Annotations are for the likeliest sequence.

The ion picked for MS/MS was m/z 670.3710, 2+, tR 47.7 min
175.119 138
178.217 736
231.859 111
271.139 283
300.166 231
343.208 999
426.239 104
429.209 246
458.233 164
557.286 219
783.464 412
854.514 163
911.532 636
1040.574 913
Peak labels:
y1 +R 175.119
y3 +PA 343.208
y4 +D 458.233
y7 +IIV 783.464
y8 +A 854.514
y9 +G 911.532
y10 +E 1040.574
b2 +GK[+114.0429] 300.166
b3 +E 429.209
Proposed peptides:
* GK[+114.0429]EGAIIVDPAR [very strong]
Formula: C57H98N18O19
Error: +1.4 ppm
Bond coverage: 7 of 11
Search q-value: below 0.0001
From protein: Protein unc-45 homolog A (UNC45A, Q9H3U1)
Position in protein: 278-289
Residues the ladder does not order: G1-K2, I6-V8, P10-A11

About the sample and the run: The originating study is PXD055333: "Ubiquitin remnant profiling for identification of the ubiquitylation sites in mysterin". Source organism: Homo sapiens. HEK293T lysates trypsin-digested; K-ε-GG ubiquitin remnant peptides enriched (PTMScan kit); EASY-nLC 1200 C18 120-min gradient; Orbitrap Fusion Lumos DDA, HCD 30%. Conditions of this sample: strain: HEK293T; material: cells; genotype: mysterin RING finger mutant (H4014N) overexpression; extract: K-ε-GG ubiquitin remnant peptide enrichment. The digesting enzyme was trypsin. The fragmentation method was HCD, and the measurements were made on Orbitrap Fusion Lumos.